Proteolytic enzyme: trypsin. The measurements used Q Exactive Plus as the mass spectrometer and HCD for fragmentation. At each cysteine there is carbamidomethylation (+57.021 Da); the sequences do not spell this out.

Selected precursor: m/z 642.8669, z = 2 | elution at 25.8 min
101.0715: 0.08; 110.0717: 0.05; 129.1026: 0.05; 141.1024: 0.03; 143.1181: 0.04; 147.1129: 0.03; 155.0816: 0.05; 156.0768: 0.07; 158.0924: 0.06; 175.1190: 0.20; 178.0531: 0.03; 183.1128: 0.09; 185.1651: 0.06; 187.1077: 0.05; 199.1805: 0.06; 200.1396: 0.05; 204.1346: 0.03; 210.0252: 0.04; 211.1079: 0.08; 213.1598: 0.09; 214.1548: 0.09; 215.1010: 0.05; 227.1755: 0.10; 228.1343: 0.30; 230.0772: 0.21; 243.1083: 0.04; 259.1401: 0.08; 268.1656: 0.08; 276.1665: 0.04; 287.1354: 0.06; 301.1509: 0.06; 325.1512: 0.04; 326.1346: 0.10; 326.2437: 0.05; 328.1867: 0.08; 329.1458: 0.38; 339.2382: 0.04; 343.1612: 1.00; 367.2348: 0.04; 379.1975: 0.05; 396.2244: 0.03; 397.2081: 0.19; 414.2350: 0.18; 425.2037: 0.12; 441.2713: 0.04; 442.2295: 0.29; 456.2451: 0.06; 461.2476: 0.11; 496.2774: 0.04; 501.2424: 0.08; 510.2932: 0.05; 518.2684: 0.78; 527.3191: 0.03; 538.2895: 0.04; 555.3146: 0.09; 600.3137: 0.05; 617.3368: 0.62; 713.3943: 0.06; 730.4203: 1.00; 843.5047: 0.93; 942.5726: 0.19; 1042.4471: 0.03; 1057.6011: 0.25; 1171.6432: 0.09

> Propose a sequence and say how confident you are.
INDVILVGGQTR (very high)

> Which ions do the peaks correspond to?
imm(Q) 101.0715; y1-NH3 158.0924; y1 175.1190; int. VI-CO 185.1651; int. DV-CO 187.1077; int. IL-CO 199.1805; a2 200.1396; b2-NH3 211.1079; int. VI 213.1598; int. DV 215.1010; int. IL 227.1755; b2 228.1343; int. ND 230.0772; int. GGQ 243.1083; y2-NH3 259.1401; y2 276.1665; int. GQT 287.1354; b3-H2O 325.1512; b3-NH3 326.1346; int. VIL 326.2437; int. DVI 328.1867; int. NDV 329.1458; b3 343.1612; a4 414.2350; b4-NH3 425.2037; int. DVIL 441.2713; b4 442.2295; y4 461.2476; y5-NH3 501.2424; y5 518.2684; a5 527.3191; b5-NH3 538.2895; b5 555.3146; y6-NH3 600.3137; y6 617.3368; y7-NH3 713.3943; y7 730.4203; y8 843.5047; y9 942.5726; y10 1057.6011; y11 1171.6432

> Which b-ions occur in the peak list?
b2, b3, b4 and b5.

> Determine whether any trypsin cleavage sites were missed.
Missed cleavages: none.